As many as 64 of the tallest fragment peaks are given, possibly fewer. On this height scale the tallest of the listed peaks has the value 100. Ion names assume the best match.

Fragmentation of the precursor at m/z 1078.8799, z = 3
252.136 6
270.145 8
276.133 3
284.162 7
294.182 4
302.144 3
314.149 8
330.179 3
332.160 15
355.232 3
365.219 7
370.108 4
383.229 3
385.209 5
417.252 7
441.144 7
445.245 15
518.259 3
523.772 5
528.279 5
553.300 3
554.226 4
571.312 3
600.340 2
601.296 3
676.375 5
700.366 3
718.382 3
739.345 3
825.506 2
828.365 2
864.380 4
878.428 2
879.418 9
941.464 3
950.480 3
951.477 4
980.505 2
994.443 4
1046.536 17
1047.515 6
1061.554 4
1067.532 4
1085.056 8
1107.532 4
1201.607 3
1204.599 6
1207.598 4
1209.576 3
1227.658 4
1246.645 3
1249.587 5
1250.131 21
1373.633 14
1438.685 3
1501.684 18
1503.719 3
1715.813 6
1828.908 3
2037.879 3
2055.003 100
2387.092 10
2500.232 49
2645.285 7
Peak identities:
* 294.182 = y2
* 365.219 = y3
* 528.279 = y4
* 879.418 = y7
* 994.443 = y8
* 1107.532 = y9
* 1373.633 = y11
* 1501.684 = y13
* 1715.813 = y15
* 1828.908 = y16
* 2055.003 = y18
* 1201.607 = y21^2
* 1250.131 = y22^2
* 1067.532 = b10
* 270.145 = b3-H2O
* 383.229 = b4-H2O
* 571.312 = b6-H2O
* 718.382 = b7-H2O
* 314.149 = int(SFP-H2O)
* 332.160 = int(SFP)
* 445.245 = int(PSFI)
Proposed peptide: VTSLTSFPSFIPEITIGAHELDSTYYAFK
Confidence: 0.99
Modifications: none | Elemental formula: C152H224N32O46 | Error: +0.2 ppm | Intensity explained: 52% | Bond coverage: 14 of 28 | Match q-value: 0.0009 | From protein: NADH dehydrogenase [ubiquinone] 1 alpha subcomplex subunit 10, mitochondrial (ndufa10, Q6PBM0) | Protein positions: 304-332 | Residues the ladder does not order: V1-F7, S9-F10, P12-E13, T15-I16, G17-A18, H19-E20, S23-Y25, F28-K29

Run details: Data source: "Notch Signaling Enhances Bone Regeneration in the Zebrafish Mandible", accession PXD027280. The sample was obtained from Danio rerio. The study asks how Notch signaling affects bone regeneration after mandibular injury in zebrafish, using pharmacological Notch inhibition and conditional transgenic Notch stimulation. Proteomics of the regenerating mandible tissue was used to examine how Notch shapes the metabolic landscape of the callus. Experimental condition: material: regenerating mandible tissue. Enzyme: trypsin. Recorded on Q Exactive HF. Note that fragments of known charge are reported as if singly charged.